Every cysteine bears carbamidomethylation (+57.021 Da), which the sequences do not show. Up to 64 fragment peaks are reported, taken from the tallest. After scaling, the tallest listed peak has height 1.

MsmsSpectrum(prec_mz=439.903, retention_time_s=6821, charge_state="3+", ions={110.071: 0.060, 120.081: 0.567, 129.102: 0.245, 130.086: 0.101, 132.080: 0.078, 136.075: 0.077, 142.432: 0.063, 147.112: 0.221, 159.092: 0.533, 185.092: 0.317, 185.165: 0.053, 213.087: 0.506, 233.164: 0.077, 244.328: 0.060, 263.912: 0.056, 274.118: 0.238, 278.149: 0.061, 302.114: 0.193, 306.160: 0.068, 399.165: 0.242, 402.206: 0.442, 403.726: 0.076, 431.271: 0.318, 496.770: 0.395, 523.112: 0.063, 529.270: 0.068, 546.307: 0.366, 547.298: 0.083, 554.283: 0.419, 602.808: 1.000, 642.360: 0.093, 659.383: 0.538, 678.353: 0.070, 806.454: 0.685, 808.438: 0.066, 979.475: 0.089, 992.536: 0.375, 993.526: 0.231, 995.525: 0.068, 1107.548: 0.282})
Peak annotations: y1 +K = 147.11 | y3 +RQ = 431.27 | y4 +N(deam) = 546.31 | y5 +L = 659.38 | y6 +F = 806.45 | y6^2 = 403.73 | y7 +W = 992.54 | y7^2 = 496.77 | y8 +D = 1107.55 | y8^2 = 554.28 | y9^2 +P = 602.81 | y9^3 = 402.21 | y1-H2O = 129.10 | y1-NH3 = 130.09 | y4-NH3 = 529.27 | y5-NH3 = 642.36 | int(PD-CO) = 185.09 | int(PD) = 213.09 | int(DW-CO) = 274.12 | int(DW) = 302.11 | int(PDW) = 399.17 | F immonium = 120.08 | W immonium = 159.09
Candidates, best first:
* IPDWFLN(deam)RQK 90%
* IPDWFLNRQ(deam)K 5%
The doubt is over which residue is modified.
Modifications: deamidation on N7
Elemental formula: C62H92N16O16
Bond coverage: 8 of 9
From protein: Small ribosomal subunit protein uS13 (RPS18, P62269)
Location: 79-88
Measured neutral mass: 1316.687 Da
Order not fixed by the main ion series: R8-Q9

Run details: Species: Homo sapiens. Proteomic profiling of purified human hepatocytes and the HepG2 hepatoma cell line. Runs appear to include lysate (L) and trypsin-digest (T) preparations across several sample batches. The sample: method: Q Exactive, LC-MS/MS. Proteins were cut into peptides with trypsin. Fragmentation used: HCD.